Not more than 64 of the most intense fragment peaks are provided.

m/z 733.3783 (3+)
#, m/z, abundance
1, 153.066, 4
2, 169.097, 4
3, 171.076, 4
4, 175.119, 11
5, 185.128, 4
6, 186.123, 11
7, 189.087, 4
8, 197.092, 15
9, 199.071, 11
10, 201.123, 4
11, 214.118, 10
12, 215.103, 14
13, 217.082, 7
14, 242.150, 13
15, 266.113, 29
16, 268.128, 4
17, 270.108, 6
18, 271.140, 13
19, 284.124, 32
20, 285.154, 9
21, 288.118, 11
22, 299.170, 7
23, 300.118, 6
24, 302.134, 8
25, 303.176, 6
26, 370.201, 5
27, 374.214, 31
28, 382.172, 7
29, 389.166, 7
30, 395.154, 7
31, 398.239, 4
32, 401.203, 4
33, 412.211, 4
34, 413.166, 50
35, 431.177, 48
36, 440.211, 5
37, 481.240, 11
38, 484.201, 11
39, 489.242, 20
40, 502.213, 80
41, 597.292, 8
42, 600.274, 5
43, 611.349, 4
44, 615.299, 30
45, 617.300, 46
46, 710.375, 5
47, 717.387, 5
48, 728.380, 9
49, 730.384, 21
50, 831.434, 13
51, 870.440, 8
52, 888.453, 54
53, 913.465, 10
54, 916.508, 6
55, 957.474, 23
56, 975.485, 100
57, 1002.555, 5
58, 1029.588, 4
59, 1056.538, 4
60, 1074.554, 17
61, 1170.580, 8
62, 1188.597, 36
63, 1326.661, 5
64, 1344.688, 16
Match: not identified

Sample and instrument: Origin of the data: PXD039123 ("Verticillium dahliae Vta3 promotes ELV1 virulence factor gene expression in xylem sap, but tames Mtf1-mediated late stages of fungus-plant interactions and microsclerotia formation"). The sample was prepared from Verticillium dahliae JR2. Experimental condition: strain: JR2; material: mycelium; medium: potato dextrose medium; time: 5 days growth; extract: GFP-Trap pull-down eluate. Digestion protease: trypsin. MS used: Q Exactive HF. Fragment m/z values are singly charged equivalents where a charge could be assigned, and as recorded otherwise.